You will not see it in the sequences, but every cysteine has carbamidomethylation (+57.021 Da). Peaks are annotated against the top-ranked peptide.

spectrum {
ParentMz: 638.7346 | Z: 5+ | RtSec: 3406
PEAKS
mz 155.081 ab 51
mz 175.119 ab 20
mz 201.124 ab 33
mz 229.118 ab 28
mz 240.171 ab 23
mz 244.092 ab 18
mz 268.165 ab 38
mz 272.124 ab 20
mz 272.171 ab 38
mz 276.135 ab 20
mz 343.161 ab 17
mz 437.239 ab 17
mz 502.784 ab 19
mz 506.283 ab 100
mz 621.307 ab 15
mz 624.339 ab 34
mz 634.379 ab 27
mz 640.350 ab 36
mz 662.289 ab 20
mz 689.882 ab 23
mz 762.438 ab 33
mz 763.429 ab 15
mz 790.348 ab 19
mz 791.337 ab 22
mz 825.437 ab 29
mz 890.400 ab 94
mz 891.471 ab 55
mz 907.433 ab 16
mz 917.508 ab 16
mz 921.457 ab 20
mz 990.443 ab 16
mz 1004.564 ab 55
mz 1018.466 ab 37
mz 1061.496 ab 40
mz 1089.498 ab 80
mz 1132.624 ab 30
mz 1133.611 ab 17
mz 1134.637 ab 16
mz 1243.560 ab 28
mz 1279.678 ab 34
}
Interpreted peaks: 506.28 y4, 890.40 b8, 1089.50 b10, 1004.56 y8, 891.47 y7, 155.08 internal-PG, 1061.50 a10, 268.17 internal-PGI, 272.17 y2, 1018.47 b9, 640.35 y10++, 1279.68 y10, 201.12 a2, 762.44 y6, 1132.62 y9, 825.44 y14++, 229.12 b2, 1243.56 b12, 634.38 y5, 689.88 y11++, 272.12 internal-GDV, 276.14 internal-FQ, 175.12 y1, 502.78 y8++, 244.09 internal-DQ, 343.16 internal-AGDV, 437.24 y7-H2O++, 917.51 y16++
Peptide: VEFRGEGDQAPGILAGDVVFQIEQKPHPR (very high)
Elemental formula: C142H221N41O43; Monoisotopic mass: 3188.6367 Da; Matched intensity: 82%; Backbone bonds with an ion: 17 of 28; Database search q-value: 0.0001; Species: Madurella mycetomatis

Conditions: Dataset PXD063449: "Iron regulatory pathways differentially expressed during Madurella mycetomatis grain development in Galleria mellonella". Species: Madurella mycetomatis. Sample details: strain: MM55; material: mycelia; treatment: iron limitation; time: 7 days; medium: iron-deplete yeast nitrogen base with glucose and glutamine, pH 6.5; extract: SDS lysate, FASP tryptic digest. Peptides were produced with trypsin as the protease. Acquisition details: instrument Q Exactive, fragmentation HCD.